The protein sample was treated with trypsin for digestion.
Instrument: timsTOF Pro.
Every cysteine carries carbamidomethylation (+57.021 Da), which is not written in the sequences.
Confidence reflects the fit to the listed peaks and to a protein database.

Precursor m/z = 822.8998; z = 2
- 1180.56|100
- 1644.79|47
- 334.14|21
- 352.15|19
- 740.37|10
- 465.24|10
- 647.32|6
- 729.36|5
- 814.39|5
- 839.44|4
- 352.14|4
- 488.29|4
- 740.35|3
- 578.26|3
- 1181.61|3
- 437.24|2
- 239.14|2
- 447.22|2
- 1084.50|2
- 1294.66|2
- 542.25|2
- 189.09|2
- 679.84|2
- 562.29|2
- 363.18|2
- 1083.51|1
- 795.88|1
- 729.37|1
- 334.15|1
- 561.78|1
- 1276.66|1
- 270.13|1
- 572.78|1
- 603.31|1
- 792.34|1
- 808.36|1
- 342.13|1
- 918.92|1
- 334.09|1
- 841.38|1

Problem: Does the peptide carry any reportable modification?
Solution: No.

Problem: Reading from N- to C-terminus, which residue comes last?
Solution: R, arginine.

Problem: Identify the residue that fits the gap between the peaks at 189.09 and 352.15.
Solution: Delta = 163.06; match: tyrosine (Y) (residue mass 163.06).

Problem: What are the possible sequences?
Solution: STYLPEDVHDALER
Estimated probability: 99%

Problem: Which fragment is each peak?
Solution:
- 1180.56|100 y10
- 1644.79|47 parent
- 334.14|21 b3-H2O
- 352.15|19 b3
- 740.37|10 y6
- 465.24|10 b4
- 647.32|6 y11++
- 729.36|5 unassigned
- 814.39|5 parent-NH3++
- 839.44|4 y7
- 352.14|4 unassigned
- 488.29|4 y4
- 740.35|3 unassigned
- 578.26|3 internal PEDVH
- 1181.61|3 unassigned
- 437.24|2 a4
- 239.14|2 unassigned
- 447.22|2 b4-H2O
- 1084.50|2 unassigned
- 1294.66|2 unassigned
- 542.25|2 y9++
- 189.09|2 b2
- 679.84|2 unassigned
- 562.29|2 b5
- 363.18|2 unassigned
- 1083.51|1 y9
- 795.88|1 unassigned
- 729.37|1 unassigned
- 334.15|1 unassigned
- 561.78|1 unassigned
- 1276.66|1 unassigned
- 270.13|1 unassigned
- 572.78|1 unassigned
- 603.31|1 y5
- 792.34|1 unassigned
- 808.36|1 unassigned
- 342.13|1 internal PED
- 918.92|1 unassigned
- 334.09|1 unassigned
- 841.38|1 unassigned

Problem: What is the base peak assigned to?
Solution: The ion observed at m/z 1180.56 is y10. It represents the last 10 residues (PEDVHDALER), charge 1+.

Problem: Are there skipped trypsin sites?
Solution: No, none.